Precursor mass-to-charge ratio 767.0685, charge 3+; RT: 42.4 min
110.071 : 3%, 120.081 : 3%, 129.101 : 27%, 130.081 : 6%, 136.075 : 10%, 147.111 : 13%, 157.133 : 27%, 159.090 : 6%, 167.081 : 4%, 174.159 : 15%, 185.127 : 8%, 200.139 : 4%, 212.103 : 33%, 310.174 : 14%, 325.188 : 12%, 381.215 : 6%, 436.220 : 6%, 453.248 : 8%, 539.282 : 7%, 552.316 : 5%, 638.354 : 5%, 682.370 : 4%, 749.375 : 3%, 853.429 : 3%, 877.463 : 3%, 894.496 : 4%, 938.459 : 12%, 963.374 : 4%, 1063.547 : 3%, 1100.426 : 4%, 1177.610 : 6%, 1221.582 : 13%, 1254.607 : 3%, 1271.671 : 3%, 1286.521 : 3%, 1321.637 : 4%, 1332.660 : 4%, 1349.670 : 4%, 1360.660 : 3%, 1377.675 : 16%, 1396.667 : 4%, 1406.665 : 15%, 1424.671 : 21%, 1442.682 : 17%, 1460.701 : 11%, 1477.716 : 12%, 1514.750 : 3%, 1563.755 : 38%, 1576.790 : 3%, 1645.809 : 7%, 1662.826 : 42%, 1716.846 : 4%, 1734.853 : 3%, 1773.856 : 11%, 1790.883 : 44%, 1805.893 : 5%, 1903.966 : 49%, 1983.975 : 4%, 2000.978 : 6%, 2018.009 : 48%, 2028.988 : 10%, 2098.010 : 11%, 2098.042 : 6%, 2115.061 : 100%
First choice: ALPNLQVWRPADGNEVSAAYK (0.99)
Mods: none
Explained intensity: 73%
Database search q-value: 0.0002
Measured neutral mass: 2298.184 Da
Interpreted peaks:
y1-H2O: 129.101
imm(Y): 136.075
y1: 147.111
a2: 157.133
imm(W): 159.090
b2: 185.127
internal-PN: 212.103
y2: 310.174
internal-LPN: 325.188
y3: 381.215
internal-PNLQ: 453.248
y5: 539.282
internal-PNLQV: 552.316
y6: 638.354
y7-H2O: 749.375
y9: 938.459
y12: 1221.582
y13-NH3: 1360.660
y13: 1377.675
y14: 1563.755
y15-NH3: 1645.809
y15: 1662.826
y16-NH3: 1773.856
y16: 1790.883
y17: 1903.966
y18-NH3: 2000.978
y18: 2018.009
y19-NH3: 2098.042
y19: 2115.061

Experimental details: Proteins were cut into peptides with trypsin.